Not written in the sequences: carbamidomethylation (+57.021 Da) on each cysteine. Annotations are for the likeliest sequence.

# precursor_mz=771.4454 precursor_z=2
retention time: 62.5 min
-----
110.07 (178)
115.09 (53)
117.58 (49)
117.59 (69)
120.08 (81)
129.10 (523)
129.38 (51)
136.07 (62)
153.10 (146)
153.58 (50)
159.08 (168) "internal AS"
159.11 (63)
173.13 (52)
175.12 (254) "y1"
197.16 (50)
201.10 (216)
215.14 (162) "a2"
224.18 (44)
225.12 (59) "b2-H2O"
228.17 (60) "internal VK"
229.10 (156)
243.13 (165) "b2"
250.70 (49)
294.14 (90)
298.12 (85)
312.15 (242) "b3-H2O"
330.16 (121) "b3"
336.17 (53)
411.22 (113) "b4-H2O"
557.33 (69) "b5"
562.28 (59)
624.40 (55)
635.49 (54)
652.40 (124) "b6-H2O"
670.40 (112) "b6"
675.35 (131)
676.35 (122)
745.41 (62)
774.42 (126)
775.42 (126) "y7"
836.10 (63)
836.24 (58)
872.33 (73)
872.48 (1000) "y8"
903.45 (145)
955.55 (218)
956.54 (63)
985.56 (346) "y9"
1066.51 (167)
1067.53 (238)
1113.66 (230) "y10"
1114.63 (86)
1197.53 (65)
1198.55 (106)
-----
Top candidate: ELSVKLPTASEVIR
How sure: secure
Modifications: none
From protein: Transcriptional regulator, MarR family (NITMOv2_3818, A0A0K2GGW6)
Measured neutral mass: 1540.876 Da
Order taken from the database: E1-L2, T8-I13

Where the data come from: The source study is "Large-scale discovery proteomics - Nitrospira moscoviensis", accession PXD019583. The sample was sourced from Nitrospira moscoviensis. Experimental condition: run type: fraction series; strain: M-1; genome: NZ_CP011801.1; material: cells; medium: NOB mineral salts medium with nitrite; setting: membrane bioreactor, steady state; extract: soluble protein fraction, high pH reversed-phase fractionated; fraction: high pH fraction 5. Digested with trypsin. The experiment used Q Exactive as its mass spectrometer.